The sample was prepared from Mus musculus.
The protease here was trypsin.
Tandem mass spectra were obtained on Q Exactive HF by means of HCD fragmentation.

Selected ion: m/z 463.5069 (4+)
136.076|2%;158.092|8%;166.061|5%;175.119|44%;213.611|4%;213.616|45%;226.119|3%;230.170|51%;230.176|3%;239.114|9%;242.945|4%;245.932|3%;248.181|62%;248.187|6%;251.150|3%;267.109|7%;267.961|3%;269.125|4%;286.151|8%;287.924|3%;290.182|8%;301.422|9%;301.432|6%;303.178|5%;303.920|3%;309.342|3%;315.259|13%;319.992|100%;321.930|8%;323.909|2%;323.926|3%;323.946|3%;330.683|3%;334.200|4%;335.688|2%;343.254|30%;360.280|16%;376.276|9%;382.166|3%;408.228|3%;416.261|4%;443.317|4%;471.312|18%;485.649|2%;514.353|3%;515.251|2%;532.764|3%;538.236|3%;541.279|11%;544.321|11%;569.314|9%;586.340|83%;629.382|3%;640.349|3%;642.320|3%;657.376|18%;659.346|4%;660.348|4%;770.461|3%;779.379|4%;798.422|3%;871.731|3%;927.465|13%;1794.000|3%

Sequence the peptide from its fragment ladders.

Precursor record: m/z 463.5069 | charge 4+ | neutral mass 1849.998 Da.

From a start of water plus a proton (19.018), the y ions read from the C-terminal end:
y1 175.119: +156.101 = R
y2 303.178: +128.059 = Q
y3 416.261: +113.083 = L/I
y4 544.321: +128.060 = Q
y5 659.346: +115.025 = D
MH+ - last y ion: 1191.66 = an unread stretch

Take a proton (1.007) as the start and read the b series from the N-terminus:
b1 343.254: +342.247 = L/I with the terminal +229.16
b2 471.312: +128.058 = Q
b3 586.340: +115.028 = D
b4 657.376: +71.036 = A
b5 770.461: +113.085 = L/I

b 770.461 plus y 659.346 differs from the neutral mass plus two protons by 422.21 = an unread stretch

Combined: [TMT6plex]-LQDAL(422.21 Da)DQLQR. These steps give only the mass of each gap. L is written for L/I.

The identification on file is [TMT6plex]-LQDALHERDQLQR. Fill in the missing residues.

- HER: calculated 422.203, observed 422.21
The peptide's calculated mass is 1849.996 Da.

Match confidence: 0.99
Matched peaks:
* 158.092 = y1-NH3
* 175.119 = y1
* 230.170 = intact tag
* 239.114 = internal HE-CO
* 251.150 = internal LH
* 267.109 = internal HE
* 286.151 = y2-NH3
* 303.178 = y2
* 315.259 = a1
* 343.254 = b1
* 408.228 = y6(2+)
* 416.261 = y3
* 443.317 = a2
* 471.312 = b2
* 532.764 = y8-NH3(2+)
* 538.236 = internal HERD
* 541.279 = y8(2+)
* 544.321 = y4
* 569.314 = b3-NH3
* 586.340 = b3
* 629.382 = a4
* 640.349 = b4-NH3
* 642.320 = y5-NH3
* 657.376 = b4
* 659.346 = y5
* 770.461 = b5
* 798.422 = y6-NH3
* 927.465 = y7-NH3